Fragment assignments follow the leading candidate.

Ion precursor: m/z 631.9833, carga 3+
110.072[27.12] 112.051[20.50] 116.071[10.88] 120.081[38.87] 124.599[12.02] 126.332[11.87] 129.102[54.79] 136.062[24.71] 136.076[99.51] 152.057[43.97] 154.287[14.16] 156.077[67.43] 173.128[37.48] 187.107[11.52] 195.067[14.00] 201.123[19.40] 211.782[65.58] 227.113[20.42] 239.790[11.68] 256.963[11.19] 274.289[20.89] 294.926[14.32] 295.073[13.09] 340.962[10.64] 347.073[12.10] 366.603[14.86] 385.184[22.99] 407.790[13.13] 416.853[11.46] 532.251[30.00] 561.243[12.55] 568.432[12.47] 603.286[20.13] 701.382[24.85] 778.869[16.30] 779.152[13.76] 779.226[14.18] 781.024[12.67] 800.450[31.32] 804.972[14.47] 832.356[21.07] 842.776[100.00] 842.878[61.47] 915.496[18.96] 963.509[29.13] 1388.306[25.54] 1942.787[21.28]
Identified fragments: 156.077 -> y1 +H, 227.113 -> y2 +A, 385.184 -> y4 +GT, 532.251 -> y5 +F, 603.286 -> y6 +A, 832.356 -> y8 +ND, 201.123 -> b2 +SL, 701.382 -> b7, 800.450 -> b8 +V, 963.509 -> b9 +Y, 173.128 -> a2, 110.072 -> immonium H, 120.081 -> immonium F, 136.076 -> immonium Y
Suggested sequence: SLSKLGDVYVNDAFGTAH
Match probability: 99%
Could also be: none close
PTMs: none
Calculated monoisotopic mass: 1892.9268 Da
Intensity explained: 40%
Backbone bonds with an ion: 10 of 17
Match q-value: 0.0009
Precursor neutral mass: 1892.928 Da

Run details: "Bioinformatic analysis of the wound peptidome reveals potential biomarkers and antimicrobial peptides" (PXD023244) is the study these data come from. The sample originates from Homo sapiens. No protease step here; the peptides were measured undigested.